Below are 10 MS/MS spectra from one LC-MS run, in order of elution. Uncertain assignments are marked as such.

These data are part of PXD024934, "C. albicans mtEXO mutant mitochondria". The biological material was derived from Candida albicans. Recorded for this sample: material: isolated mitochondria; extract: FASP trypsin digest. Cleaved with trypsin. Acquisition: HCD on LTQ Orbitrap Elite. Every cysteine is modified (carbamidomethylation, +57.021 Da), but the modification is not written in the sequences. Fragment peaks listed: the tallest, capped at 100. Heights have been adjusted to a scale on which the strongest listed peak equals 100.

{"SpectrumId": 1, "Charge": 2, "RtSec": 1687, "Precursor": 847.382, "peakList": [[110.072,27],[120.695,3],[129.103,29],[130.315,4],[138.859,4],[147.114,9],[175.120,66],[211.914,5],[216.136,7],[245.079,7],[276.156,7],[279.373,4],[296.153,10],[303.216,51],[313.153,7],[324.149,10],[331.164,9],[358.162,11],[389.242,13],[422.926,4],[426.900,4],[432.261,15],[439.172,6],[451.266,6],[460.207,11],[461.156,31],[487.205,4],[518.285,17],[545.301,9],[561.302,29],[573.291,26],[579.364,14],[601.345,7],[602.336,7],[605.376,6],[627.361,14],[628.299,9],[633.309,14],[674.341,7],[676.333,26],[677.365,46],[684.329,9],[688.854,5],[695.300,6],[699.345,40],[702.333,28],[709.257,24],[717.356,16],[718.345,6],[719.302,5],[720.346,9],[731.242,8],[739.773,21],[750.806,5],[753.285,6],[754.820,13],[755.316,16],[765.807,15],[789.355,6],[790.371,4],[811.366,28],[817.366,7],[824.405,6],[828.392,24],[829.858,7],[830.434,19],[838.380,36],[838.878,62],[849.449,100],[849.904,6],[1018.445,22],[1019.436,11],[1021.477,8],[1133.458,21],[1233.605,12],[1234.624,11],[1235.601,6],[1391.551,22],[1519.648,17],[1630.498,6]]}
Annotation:
- y1, 175.12
- parent-NH3++, 838.88
- y2, 303.22
- parent-H2O++, 838.38
- b3, 461.16
- y4, 561.30
- immonium H, 110.07
- y5, 676.33
- b12, 1391.55
- b9, 1018.45
- b10, 1133.46
- b13, 1519.65
- y3, 432.26
- y11, 1233.61
- a2, 296.15
- b2, 324.15
- internal SKD, 331.16
- internal SKD-H2O, 313.15
Putative IDs:
1. HWDGGISKDDEEKR plus a sodium ion in place of a proton (+21.982 Da), site not determined (confidence 90%)

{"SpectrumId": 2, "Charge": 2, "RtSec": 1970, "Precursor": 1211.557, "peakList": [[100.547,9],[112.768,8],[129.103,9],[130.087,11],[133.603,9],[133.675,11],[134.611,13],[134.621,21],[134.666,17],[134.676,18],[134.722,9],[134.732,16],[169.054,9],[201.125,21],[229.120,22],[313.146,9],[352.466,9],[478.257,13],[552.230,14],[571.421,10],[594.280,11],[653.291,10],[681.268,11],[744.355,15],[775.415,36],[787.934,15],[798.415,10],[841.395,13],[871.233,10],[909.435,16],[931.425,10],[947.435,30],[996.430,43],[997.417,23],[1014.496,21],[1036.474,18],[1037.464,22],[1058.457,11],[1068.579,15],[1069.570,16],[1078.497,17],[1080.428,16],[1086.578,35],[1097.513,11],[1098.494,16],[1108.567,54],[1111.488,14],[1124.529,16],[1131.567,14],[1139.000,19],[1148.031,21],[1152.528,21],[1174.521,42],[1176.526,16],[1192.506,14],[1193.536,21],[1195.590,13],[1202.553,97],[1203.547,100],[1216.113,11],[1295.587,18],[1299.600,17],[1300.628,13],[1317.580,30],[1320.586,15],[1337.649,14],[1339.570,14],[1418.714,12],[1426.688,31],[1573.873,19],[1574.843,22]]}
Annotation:
- parent-H2O++, 1202.55
- b9, 996.43
- y12, 1426.69
- b2, 229.12
- b18++, 1037.46
- y10-H2O, 1152.53
- a2, 201.13
- b10, 1124.53
- y6, 744.36
- b5, 552.23
- y4, 478.26
- b6, 681.27
- y19++, 1097.51
- y1-NH3, 130.09
- y1-H2O, 129.10
Putative IDs:
1. EVVSDESIDKQNSPQHEETTK + a sodium ion in place of a proton (+21.982 Da) (site open) (confidence 40%)

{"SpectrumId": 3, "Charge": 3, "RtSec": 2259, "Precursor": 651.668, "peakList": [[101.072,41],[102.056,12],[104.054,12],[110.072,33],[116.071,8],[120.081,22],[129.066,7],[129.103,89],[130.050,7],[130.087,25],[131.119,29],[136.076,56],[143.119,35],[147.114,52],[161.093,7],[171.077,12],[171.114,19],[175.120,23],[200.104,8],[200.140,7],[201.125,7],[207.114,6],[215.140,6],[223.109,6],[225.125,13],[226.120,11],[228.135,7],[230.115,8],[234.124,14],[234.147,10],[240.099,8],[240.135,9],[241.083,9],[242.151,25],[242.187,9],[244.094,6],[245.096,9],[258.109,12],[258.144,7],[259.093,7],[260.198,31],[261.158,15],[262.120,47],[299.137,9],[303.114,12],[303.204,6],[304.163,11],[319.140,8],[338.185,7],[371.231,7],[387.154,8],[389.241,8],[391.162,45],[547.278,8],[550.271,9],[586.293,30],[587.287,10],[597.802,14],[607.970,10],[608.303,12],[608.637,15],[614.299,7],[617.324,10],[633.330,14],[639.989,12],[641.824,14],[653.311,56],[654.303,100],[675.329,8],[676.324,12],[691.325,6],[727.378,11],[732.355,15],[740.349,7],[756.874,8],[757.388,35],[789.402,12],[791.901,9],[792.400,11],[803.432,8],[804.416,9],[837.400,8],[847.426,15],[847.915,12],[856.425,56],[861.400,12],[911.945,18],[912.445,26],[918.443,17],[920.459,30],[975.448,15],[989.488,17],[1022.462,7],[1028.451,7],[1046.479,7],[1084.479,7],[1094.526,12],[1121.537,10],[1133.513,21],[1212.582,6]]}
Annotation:
- y1-H2O, 129.10
- y14++, 856.43
- y1, 147.11
- immonium Q, 101.07
- y15++, 920.46
- y15-NH3++ M+1, 912.45
- b2, 242.15
- y1-NH3, 130.09
- y15-NH3++, 911.95
- y14-H2O++, 847.43
- b2-NH3, 225.13
- immonium E, 102.06
- y14-NH3++, 847.92
- y12++, 727.38
- y13++ M+1, 792.40
- y2, 234.15
- y13++, 791.90
- y7, 804.42
- y9, 1084.48
- y6, 691.33
- y10, 1212.58
Putative IDs:
1. IQEEIKKEELAEEQSK plus a sodium ion in place of a proton (+21.982 Da), site not determined (confidence 90%)

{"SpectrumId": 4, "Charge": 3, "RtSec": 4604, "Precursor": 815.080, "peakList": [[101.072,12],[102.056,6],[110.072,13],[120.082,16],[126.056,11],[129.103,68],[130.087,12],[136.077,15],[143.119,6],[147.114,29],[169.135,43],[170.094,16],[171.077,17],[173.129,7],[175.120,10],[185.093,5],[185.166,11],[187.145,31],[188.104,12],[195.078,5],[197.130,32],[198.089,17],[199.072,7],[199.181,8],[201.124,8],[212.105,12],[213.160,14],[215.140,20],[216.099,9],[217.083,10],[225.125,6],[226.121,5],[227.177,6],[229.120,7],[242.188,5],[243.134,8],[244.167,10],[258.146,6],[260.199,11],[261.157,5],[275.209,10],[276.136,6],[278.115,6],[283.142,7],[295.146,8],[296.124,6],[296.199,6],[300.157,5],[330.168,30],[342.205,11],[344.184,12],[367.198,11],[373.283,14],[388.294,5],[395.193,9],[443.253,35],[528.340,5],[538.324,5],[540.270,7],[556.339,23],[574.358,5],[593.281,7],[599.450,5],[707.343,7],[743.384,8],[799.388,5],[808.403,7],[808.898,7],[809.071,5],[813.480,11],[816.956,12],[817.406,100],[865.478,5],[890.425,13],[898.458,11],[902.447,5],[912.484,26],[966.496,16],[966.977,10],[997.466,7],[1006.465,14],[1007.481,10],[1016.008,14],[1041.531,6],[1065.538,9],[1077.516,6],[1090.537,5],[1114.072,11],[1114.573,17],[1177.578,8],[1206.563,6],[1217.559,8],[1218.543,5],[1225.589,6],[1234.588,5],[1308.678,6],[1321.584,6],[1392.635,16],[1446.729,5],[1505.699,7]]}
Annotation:
- y1-H2O, 129.10
- y1, 147.11
- y5-H2O, 556.34
- y19++ M+1, 1114.57
- b2-H2O, 198.09
- immonium Y, 136.08
- y17++, 1016.01
- immonium H, 110.07
- a2, 188.10
- y1-NH3, 130.09
- a1, 101.07
- y19++, 1114.07
- y2, 275.21
- y17-NH3++, 1007.48
- b4-NH3, 395.19
- b2, 216.10
- y18++, 1065.54
- b3-H2O, 295.15
- internal PVVED, 540.27
- b2-NH3, 199.07
- y11, 1308.68
- b3-NH3, 296.12
- internal PVV, 296.20
- immonium E, 102.06
- y3, 388.29
- internal GEI, 300.16
- parent-NH3+++, 809.07
- y7, 865.48
- y5, 574.36
Putative IDs:
1. QSPVVEDIEHDNLTYQGEIKK with an M+1 precursor (confidence 98%)
PTMs: none

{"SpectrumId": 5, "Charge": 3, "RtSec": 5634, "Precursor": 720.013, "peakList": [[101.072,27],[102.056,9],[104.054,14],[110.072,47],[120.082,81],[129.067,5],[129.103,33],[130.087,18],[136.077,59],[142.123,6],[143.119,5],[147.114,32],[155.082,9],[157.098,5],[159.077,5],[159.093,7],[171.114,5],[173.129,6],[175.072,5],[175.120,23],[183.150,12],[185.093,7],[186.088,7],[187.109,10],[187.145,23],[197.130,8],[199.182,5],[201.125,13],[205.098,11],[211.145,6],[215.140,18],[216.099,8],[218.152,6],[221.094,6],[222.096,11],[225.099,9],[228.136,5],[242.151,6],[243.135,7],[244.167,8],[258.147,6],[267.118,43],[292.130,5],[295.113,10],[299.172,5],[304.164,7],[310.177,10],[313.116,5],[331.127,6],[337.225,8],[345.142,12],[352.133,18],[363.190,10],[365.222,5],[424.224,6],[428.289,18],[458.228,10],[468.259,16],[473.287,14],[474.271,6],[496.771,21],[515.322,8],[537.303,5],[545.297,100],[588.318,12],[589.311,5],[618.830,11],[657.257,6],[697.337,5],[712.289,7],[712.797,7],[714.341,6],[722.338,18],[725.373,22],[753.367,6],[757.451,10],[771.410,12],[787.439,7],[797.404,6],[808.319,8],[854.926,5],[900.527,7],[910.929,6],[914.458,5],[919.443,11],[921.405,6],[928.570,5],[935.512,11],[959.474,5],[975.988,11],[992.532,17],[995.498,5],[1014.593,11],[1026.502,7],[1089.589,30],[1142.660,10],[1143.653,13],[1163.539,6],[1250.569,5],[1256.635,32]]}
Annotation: none
Putative IDs: not identified

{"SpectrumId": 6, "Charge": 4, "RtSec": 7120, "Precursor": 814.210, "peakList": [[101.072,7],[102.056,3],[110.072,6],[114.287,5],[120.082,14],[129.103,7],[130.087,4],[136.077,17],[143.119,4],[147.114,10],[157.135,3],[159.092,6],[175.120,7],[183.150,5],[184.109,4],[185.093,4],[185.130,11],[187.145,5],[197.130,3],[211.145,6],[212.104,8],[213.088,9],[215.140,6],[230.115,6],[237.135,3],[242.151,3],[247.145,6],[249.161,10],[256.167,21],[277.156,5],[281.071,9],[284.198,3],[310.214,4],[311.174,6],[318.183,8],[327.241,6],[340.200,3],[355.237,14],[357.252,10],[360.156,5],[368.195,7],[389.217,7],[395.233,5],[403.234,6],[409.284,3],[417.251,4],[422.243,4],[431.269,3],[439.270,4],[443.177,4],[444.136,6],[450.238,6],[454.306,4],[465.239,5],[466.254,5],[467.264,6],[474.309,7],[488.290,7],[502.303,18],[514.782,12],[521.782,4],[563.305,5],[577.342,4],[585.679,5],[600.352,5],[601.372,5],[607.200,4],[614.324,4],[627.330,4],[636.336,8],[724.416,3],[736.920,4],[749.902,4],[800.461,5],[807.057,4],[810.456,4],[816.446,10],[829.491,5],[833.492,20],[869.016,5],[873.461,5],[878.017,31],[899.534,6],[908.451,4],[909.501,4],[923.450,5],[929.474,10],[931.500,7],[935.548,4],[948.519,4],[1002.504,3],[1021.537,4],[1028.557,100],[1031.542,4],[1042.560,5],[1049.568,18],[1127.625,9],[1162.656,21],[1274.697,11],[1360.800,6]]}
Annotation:
- y16++, 878.02
- internal LQI, 355.24
- y1, 147.11
- y3, 357.25
- b8, 929.47
- b11++, 636.34
- immonium Q, 101.07
- y1-H2O, 129.10
- y12, 1360.80
- immonium H, 110.07
- y15++, 829.49
- y16-H2O++, 869.02
- b10-H2O++, 563.31
- internal PPIS, 395.23
- b8++, 465.24
- y16+++, 585.68
- b9, 1042.56
- y5-H2O, 577.34
- b11-H2O++, 627.33
- y1-NH3, 130.09
- internal LNPP, 422.24
- y7, 810.46
- b9++, 521.78
- internal LQIV, 454.31
- b5, 614.32
- b13++, 749.90
- y13++, 724.42
- immonium E, 102.06
Putative IDs:
1. RKAEEVSEITQLNPPISPLQIVQSHTPLK with an M+1 precursor (confidence 90%)
PTMs: none

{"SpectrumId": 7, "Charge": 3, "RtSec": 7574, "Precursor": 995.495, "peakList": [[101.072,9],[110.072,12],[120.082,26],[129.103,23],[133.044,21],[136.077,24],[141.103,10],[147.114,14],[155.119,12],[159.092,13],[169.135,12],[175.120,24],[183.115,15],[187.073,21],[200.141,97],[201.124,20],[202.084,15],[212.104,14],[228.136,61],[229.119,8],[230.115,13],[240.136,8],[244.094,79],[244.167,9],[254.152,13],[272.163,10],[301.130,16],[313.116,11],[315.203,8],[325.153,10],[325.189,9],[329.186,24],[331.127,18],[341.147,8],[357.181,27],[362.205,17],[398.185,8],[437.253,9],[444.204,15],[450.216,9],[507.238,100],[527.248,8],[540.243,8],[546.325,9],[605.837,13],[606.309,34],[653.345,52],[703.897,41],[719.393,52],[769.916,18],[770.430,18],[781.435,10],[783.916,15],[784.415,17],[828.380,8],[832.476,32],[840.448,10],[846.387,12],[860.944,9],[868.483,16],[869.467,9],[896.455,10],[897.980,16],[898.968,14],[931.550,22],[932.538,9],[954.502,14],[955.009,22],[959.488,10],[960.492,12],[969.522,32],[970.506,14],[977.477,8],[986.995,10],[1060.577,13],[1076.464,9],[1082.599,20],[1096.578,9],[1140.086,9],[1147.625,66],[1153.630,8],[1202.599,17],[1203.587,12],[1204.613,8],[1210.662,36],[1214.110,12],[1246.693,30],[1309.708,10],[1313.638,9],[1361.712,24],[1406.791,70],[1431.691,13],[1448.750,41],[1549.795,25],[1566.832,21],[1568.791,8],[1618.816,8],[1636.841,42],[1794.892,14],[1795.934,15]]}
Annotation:
- a2, 200.14
- y13, 1406.79
- b2, 228.14
- y5, 653.35
- y13++, 703.90
- y11, 1210.66
- y8, 969.52
- immonium F, 120.08
- y14-NH3, 1549.80
- y1, 175.12
- immonium Y, 136.08
- y17++ M+1, 955.01
- immonium C(cam), 133.04
- y14, 1566.83
- y9, 1082.60
- internal NSE, 331.13
- y14++ M+1, 784.42
- y7, 868.48
- y16++, 897.98
- y14++, 783.92
- y17++, 954.50
- y16, 1794.89
- internal PVG, 254.15
- y11++, 605.84
- internal NSE-H2O, 313.12
- y15++, 840.45
- b3-NH3, 325.15
- y6, 781.44
- y12, 1309.71
- internal PVGA, 325.19
- y21++, 1140.09
- y20++, 1096.58
- b10, 1076.46
- y10, 1153.63
- b5-H2O, 540.24
- y22-H2O++, 1204.61
Putative IDs:
1. NINSEM[+15.9949]SGNIIDLCPVGALTSKPYAFR with an M+1 precursor (confidence 90%)
2. NINSEM[+15.9949]SGN[+0.9840]IIDLCPVGALTSKPYAFR (confidence 5%)
PTMs: oxidation on M6

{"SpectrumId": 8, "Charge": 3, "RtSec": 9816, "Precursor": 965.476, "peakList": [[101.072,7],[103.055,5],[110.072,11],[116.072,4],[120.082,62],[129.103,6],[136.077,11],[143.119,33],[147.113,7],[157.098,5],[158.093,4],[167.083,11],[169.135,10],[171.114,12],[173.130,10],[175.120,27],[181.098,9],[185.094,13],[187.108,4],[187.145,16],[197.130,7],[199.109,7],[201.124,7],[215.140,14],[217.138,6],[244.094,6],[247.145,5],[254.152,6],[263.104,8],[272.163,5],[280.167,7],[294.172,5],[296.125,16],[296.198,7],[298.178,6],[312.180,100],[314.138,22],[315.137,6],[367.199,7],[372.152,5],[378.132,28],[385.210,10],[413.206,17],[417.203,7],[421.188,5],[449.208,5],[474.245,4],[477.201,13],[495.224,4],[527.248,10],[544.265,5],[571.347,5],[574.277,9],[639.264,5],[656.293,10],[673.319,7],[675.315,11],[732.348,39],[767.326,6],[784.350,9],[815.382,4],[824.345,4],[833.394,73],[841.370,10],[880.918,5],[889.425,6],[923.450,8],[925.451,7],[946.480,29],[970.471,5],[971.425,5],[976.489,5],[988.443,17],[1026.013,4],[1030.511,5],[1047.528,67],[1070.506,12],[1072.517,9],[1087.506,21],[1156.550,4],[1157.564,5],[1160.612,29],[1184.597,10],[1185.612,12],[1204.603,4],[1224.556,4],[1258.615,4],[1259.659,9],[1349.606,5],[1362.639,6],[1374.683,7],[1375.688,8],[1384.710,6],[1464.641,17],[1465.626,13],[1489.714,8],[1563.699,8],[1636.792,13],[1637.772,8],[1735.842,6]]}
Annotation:
- y2, 312.18
- y7, 833.39
- y9, 1047.53
- immonium F, 120.08
- y6, 732.35
- a2, 143.12
- y10, 1160.61
- y8, 946.48
- internal FDD, 378.13
- y1, 175.12
- internal PSE, 314.14
- internal VPSE, 413.21
- internal PSE-H2O, 296.13
- internal IT-CO, 187.15
- internal IT, 215.14
- y14, 1636.79
- internal VFDD, 477.20
- internal PS, 185.09
- b2, 171.11
- internal PS-H2O, 167.08
- immonium H, 110.07
- y5, 675.32
- internal VP-CO, 169.14
- y4, 574.28
- y11, 1259.66
- y12 M+1, 1375.69
- internal FD, 263.10
- y13, 1489.71
- internal VP, 197.13
- y7++, 417.20
- y12, 1374.68
- immonium Q, 101.07
- y15, 1735.84
- y24++, 1362.64
- internal ITG-H2O, 254.15
- y17++, 970.47
- y9-NH3, 1030.51
- internal ITG, 272.16
- internal FV, 247.15
- internal PS-CO, 157.10
- y20++, 1156.55
- b12, 1258.62
- y7-H2O, 815.38
- y18-NH3++, 1026.01
- y1-NH3, 158.09
Putative IDs:
1. AVPSEVN[+0.9840]EQGFVFDDVITITGTFDHR (confidence 55%)
2. AVPSEVNEQGFVFDDVITITGTFDHR with an M+1 precursor (confidence 25%)
3. AVPSEVNEQ[+0.9840]GFVFDDVITITGTFDHR (confidence 15%)

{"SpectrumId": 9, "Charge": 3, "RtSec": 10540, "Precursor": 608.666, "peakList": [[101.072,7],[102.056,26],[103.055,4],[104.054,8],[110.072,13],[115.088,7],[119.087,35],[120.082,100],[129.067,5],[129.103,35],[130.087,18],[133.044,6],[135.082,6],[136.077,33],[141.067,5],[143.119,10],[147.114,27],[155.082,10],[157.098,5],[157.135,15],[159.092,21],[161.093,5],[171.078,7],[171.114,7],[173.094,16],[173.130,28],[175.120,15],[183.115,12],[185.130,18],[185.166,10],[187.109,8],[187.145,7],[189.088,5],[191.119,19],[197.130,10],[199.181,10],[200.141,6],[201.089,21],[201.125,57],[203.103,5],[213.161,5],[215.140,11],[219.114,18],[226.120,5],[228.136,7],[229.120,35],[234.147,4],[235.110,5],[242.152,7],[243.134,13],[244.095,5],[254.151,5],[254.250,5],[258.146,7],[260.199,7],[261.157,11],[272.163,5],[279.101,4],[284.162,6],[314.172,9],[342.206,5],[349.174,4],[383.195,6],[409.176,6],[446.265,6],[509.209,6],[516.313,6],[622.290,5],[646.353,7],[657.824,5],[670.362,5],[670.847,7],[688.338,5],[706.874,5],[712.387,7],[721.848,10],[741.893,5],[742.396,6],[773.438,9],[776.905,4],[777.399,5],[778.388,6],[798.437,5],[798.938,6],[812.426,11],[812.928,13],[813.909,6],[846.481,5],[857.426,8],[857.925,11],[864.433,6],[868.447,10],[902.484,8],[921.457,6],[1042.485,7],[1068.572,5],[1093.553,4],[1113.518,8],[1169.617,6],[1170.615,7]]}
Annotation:
- a2, 201.13
- y1-H2O, 129.10
- b2, 229.12
- y1, 147.11
- immonium E, 102.06
- y1-NH3, 130.09
- y2, 261.16
- y15++ M+1, 798.94
- y14++ M+1, 742.40
- b7, 778.39
- y8, 846.48
- y14++, 741.89
- b3, 342.21
- y15++, 798.44
Putative IDs:
1. VELAELTSIGNSLTINK with a sodium ion in place of a proton (+21.982 Da); the site is not settled (confidence 40%)

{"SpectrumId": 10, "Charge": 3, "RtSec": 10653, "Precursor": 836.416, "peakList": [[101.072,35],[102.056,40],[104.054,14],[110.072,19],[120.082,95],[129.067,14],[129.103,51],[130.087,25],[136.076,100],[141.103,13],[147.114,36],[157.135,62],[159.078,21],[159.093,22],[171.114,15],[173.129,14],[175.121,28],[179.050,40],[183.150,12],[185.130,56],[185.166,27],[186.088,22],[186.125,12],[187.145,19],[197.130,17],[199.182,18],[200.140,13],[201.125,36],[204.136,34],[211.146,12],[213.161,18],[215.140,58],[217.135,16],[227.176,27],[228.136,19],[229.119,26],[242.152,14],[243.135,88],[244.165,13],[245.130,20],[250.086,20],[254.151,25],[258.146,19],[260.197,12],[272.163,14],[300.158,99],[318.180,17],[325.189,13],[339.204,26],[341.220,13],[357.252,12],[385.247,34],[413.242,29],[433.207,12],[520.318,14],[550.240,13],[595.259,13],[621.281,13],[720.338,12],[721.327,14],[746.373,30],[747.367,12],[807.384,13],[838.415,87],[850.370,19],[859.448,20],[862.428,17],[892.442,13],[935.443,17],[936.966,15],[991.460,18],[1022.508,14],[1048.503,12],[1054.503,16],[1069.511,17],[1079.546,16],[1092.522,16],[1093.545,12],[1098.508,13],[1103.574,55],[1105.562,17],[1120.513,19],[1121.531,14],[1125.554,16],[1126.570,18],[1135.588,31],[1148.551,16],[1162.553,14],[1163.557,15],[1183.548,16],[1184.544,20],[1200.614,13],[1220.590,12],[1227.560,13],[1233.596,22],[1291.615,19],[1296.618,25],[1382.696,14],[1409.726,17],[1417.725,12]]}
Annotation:
- b3, 300.16
- a2, 157.14
- b2, 185.13
- y1-H2O, 129.10
- immonium E, 102.06
- y1, 147.11
- immonium Q, 101.07
- y2, 204.14
- a4, 385.25
- b4, 413.24
- y1-NH3, 130.09
- y11, 1296.62
- immonium W, 159.09
- y10 M+1, 1184.54
- y17++, 991.46
- y3, 318.18
- y15++, 862.43
- y12, 1409.73
- y10, 1183.55
- a3, 272.16
- y4, 433.21
- y6, 720.34
- y2-H2O, 186.13
Putative IDs:
1. LADLIEENAELLAQIETWDNGK + a sodium ion in place of a proton (+21.982 Da) (site open) (confidence 90%)